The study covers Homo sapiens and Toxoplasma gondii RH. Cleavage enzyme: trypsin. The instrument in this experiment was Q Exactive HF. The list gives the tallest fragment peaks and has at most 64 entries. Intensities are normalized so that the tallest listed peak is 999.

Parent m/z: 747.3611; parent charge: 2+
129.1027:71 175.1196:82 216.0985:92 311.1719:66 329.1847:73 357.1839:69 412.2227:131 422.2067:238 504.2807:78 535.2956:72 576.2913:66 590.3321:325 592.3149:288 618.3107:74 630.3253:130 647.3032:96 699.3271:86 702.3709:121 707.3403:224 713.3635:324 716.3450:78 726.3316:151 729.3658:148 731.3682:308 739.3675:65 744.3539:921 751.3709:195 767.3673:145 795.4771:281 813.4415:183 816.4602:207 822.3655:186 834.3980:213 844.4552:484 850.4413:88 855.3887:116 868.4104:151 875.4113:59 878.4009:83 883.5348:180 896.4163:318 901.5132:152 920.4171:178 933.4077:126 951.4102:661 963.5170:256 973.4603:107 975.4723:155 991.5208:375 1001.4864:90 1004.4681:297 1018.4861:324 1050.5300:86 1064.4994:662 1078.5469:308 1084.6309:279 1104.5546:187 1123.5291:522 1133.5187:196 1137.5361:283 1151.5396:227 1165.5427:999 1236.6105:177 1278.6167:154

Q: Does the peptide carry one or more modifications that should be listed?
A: No, nothing to report.

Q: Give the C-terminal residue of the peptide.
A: Lysine (K).

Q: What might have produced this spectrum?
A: NTLTIEDDGIGMSK [99%]

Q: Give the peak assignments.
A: y4 at 422.2067, y5 at 535.2956, y6 at 592.3149, y7 at 707.3403, y8 at 822.3655, y9 at 951.4102, y10 at 1064.4994, y11 at 1165.5427, y12 at 1278.6167, b2 at 216.0985, b3 at 329.1847, y1-H2O at 129.1027, y9-H2O at 933.4077, b3-H2O at 311.1719, b4-H2O at 412.2227

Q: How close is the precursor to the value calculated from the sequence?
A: The m/z calculates to 747.3612, so the error is -0.2 ppm.

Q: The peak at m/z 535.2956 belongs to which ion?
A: m/z 535.2956 is due to y5, that is, the last 5 residues (IGMSK), charge 1+.